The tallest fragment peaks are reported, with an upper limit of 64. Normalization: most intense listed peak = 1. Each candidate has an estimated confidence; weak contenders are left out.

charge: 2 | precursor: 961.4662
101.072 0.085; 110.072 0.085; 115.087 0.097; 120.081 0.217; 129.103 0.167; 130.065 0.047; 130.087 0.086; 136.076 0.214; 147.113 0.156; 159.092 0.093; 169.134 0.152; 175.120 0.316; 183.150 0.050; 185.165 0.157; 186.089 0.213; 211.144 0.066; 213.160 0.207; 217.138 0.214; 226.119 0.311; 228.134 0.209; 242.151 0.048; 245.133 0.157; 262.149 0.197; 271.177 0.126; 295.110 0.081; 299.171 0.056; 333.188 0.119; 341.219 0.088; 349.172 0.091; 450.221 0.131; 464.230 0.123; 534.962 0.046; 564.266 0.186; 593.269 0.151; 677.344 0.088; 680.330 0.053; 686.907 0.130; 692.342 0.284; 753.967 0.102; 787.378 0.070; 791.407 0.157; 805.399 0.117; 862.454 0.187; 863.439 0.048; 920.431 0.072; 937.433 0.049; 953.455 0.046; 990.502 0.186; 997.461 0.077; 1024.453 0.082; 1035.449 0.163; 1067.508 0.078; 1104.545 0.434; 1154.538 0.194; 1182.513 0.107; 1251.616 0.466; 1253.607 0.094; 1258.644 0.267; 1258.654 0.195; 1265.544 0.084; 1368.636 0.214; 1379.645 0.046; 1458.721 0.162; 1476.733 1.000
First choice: LMSNPQFNQAVVQ(+0.98)MASR, near certain
Formula: C81H132N24O26S2; Monoisotopic mass: 1920.9186 Da; Bond coverage: 13 of 16; Taxon: Trypanosoma brucei
Peak labels:
175.120	y1
262.149	y2
333.188	y3
464.230	y4
593.269	y5
692.342	y6
791.407	y7
862.454	y8
990.502	y9
1104.545	y10
1251.616	y11
1476.733	y13
245.133	b2
1458.721	b13
787.378	y14-NH3(2+)
217.138	a2
226.119	internal PQ
299.171	internal QAV
101.072	imm(Q)
120.081	imm(F)

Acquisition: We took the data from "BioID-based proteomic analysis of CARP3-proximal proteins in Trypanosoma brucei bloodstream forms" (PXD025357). In terms of species, the sample is from Trypanosoma brucei. Conditions of this sample: material: cells; time: bloodstream form. Protease for the digest: trypsin. For these measurements the instrument was Q Exactive. Where isotope peaks gave a fragment's charge, it was converted to its singly charged m/z.